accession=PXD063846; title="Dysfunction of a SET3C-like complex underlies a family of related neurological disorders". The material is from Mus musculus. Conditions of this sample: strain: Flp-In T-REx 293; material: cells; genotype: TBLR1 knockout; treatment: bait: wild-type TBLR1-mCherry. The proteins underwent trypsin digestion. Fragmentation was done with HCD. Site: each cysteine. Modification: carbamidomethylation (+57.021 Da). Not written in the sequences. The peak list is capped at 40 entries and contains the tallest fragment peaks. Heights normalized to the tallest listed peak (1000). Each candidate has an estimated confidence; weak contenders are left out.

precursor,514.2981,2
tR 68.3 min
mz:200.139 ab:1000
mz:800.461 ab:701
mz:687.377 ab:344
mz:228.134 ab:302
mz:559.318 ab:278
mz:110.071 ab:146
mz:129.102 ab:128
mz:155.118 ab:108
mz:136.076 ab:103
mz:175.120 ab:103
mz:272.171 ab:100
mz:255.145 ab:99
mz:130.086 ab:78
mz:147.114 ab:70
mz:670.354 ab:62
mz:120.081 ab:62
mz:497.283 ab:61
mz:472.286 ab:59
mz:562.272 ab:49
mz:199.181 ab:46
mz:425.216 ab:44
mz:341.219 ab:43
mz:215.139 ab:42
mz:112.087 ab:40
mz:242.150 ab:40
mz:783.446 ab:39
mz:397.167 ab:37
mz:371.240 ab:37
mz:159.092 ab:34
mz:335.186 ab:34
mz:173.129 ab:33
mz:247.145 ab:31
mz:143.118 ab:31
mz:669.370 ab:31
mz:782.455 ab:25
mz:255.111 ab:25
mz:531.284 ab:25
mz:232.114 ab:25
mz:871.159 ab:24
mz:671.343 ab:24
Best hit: [Delta:H(2)C(2)]-KSVRDTPAK
Reliability: 35%
Ions assigned:
ion	m/z
immonium R-NH3	112.087
y1-H2O	129.102
y1-NH3	130.086
y1	147.114
b1	155.118
y2-H2O	200.139
b2	242.150
y6-H2O^2	335.186
b3	341.219
y5	531.284
y6-H2O	669.370
y6-NH3	670.354
y6	687.377